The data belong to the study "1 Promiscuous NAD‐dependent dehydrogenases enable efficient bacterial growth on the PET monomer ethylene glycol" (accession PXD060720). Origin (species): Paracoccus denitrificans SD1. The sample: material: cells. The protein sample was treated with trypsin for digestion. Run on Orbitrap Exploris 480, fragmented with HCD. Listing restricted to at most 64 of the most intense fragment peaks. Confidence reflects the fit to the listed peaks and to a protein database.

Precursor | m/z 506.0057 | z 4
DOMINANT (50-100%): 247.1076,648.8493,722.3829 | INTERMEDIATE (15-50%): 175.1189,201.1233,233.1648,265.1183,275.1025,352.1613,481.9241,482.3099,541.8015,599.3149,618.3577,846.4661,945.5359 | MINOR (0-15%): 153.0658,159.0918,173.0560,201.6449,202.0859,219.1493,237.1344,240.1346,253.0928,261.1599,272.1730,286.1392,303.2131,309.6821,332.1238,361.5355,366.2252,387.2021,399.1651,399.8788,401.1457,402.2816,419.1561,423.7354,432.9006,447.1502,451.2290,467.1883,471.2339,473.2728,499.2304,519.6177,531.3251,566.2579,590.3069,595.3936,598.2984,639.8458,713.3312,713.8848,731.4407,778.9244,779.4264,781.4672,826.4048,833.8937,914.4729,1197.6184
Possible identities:
* EYGDLFVN(deam)HVDLSEVKR, probability 0.99
Matched intensity: 72%; Backbone bonds with an ion: 13 of 16; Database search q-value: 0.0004; Source protein: ATP synthase gamma chain (atpG, A1B8N9); Position in protein: 132-148; Neutral mass: 2019.994 Da; Residues the ladder does not order: E1-D4
Fragment ions: {"int(GD)": 173.06, "y1": 175.12, "int(LS)": 201.12, "y3²⁺": 201.64, "int(LF-CO)": 233.16, "int(HV)": 237.13, "int(N(deam)H)": 253.09, "int(LF)": 261.16, "a2": 265.12, "b2-H2O": 275.10, "int(GDL)": 286.14, "y2": 303.21, "y5²⁺": 309.68, "b3-H2O": 332.12, "int(VN(deam)H)": 352.16, "y9³⁺": 361.54, "y6²⁺": 366.23, "y10³⁺": 399.88, "y3": 402.28, "y7²⁺": 423.74, "y11³⁺": 432.90, "b4-H2O": 447.15, "int(VN(deam)HV)": 451.23, "int(N(deam)HVD)": 467.19, "y8²⁺": 473.27, "y12³⁺": 481.92, "int(FVN(deam)H)": 499.23, "y13³⁺": 519.62, "y4": 531.33, "y9²⁺": 541.80, "y10-H2O²⁺": 590.31, "y10²⁺": 599.31, "y5": 618.36, "y11-H2O²⁺": 639.85, "y11²⁺": 648.85, "y12²⁺": 722.38, "y6": 731.44, "y13²⁺": 778.92, "y13²⁺ M+1": 779.43, "y7": 846.47, "y8": 945.54, "y10": 1197.62}